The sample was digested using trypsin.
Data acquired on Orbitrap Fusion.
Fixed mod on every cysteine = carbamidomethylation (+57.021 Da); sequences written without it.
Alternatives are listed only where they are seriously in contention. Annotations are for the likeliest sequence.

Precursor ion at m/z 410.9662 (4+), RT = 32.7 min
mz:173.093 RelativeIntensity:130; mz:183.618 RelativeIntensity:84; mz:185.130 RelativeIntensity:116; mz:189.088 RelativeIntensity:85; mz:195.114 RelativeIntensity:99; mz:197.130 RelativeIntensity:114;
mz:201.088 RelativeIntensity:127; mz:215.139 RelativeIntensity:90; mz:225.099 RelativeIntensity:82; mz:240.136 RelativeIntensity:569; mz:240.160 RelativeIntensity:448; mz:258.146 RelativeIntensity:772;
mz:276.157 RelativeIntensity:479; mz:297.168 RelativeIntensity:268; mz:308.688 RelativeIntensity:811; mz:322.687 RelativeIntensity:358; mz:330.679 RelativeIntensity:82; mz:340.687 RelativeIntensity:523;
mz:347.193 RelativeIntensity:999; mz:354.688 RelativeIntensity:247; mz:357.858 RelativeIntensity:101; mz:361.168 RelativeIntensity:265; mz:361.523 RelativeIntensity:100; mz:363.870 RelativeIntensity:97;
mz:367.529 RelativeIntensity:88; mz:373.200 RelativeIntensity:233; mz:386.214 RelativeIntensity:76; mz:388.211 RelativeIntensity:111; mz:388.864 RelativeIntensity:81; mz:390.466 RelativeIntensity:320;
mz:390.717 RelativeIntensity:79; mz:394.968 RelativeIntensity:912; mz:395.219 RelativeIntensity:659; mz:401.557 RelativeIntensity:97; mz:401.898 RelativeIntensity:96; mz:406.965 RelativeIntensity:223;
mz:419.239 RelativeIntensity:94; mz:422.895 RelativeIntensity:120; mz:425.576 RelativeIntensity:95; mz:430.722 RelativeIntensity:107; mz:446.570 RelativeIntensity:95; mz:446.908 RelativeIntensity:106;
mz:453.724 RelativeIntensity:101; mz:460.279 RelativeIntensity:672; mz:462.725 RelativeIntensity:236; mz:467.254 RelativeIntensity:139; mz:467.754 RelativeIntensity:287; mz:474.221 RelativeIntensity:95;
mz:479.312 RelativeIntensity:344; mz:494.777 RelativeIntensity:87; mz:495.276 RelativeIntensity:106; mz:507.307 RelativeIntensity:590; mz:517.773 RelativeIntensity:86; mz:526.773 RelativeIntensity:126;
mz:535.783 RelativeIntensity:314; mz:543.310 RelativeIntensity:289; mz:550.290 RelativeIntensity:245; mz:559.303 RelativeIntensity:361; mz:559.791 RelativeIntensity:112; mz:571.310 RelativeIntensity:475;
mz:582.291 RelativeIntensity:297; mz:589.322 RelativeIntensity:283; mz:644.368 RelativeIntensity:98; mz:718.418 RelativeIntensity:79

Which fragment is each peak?
276.157 [y2 +EK] | 347.193 [y3 +A] | 460.279 [y4 +L] | 589.322 [y5 +E] | 467.254 [y8²⁺ +SEK] | 535.783 [y9²⁺ +H] | 395.219 [y10³⁺ +I] | 361.168 [b3 +GM[Oxidation]R] | 571.310 [b5 +PI] | 354.688 [b6²⁺ +H] | 462.725 [b8²⁺ +SE] | 526.773 [b9²⁺ +K] | 258.146 [y2-H2O] | 297.168 [b3-CH4SO] | 507.307 [b5-CH4SO] | 644.368 [b6-CH4SO] | 453.724 [b8-H2O²⁺] | 517.773 [b9-H2O²⁺] | 582.291 [b10-H2O²⁺] | 543.310 [a5] | 394.968 [precursor-CH4SO⁴⁺] | 474.221 [internal-SEKE]

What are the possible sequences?
#1 GM[Oxidation]RPIHSEKELAEK (confidence 0.99)